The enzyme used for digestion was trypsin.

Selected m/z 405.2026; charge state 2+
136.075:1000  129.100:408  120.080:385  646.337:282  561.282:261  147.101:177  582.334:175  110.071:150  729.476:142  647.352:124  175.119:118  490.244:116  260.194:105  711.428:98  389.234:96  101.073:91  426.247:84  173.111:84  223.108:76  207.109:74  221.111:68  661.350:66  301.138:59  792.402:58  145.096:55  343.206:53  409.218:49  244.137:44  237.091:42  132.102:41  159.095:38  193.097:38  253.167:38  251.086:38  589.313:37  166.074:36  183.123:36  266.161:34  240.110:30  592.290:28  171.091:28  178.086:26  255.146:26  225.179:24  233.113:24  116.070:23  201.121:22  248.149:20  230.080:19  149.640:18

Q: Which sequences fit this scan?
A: YGVM[Oxidation]APR
Estimated confidence: very strong
Also possible: none in contention

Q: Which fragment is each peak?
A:
mz,ion
136.075,imm Y
175.119,y1
193.097,a2
255.146,y2-NH3
343.206,y3
426.247,y4-CH4SO
490.244,y4
582.334,y6-CH4SO
589.313,y5
646.337,y6

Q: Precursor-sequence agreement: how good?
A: That is an error of +0.6 ppm, since the calculated m/z is 405.2024.

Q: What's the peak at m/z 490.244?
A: mz=490.244; ion=y4; description=the last 4 residues (MAPR), charge 1+

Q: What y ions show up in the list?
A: y1, y3, y4, y5 and y6.

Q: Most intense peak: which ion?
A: The signal at m/z 136.075 is annotated imm Y: the immonium ion of tyrosine.